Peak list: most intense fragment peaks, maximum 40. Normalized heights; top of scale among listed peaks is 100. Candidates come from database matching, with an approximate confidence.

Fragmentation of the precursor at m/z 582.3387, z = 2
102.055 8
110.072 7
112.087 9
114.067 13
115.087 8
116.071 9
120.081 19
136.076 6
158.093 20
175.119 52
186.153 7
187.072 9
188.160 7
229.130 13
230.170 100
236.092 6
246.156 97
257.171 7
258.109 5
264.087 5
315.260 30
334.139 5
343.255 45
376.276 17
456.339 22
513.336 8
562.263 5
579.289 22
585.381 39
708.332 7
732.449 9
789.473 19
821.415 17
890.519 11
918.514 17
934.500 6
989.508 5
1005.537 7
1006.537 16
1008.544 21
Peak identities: 175.119 is y1 +R, 246.156 is y2 +A, 579.289 is y5 +FGQ[Deamidated], 708.332 is y6 +E, 821.415 is y7 +I, 343.255 is b1 +[TMT6plex]-I, 456.339 is b2 +I, 585.381 is b3 +E, 732.449 is b4 +F, 789.473 is b5 +G, 918.514 is b6 +Q[Deamidated], 158.093 is y1-NH3, 229.130 is y2-NH3, 562.263 is y5-NH3, 315.260 is a1, 890.519 is a6, 187.072 is int(GQ[Deamidated]), 258.109 is int(GQ[Deamidated]A), 334.139 is int(EFG), 102.055 is immonium E, 112.087 is immonium R-NH3, 120.081 is immonium F, 230.170 is cleaved tag
Sequences that fit:
1. [TMT6plex]-IIEFGQ[Deamidated]AR	90%
Modified residues: a TMT 6/10/11-plex tag on the N-terminus and deamidation on Q6 | Chemical formula: C50[13C]4H87N12[15N]O15 | Monoisotopic mass: 1162.6549 Da | Precursor error: +6.8 ppm | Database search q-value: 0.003 | Source protein: Titin (Ttn, A2ASS6) | Residues: 33178-33185 | Organism: Mus musculus | Residues the ladder does not order: none

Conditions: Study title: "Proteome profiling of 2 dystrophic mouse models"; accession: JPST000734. Sample source (organism): Mus musculus. Experimental condition: strain: C57BL/6 background; material: tibialis anterior muscle; health: mixed: healthy and Duchenne muscular dystrophy models; time: 16 weeks of age; multiplexed genotypes: wild type, mdx, mdx52 (3 mice each); fraction: IEF fraction 50. The protease used was trypsin. Measured on Q Exactive (HCD).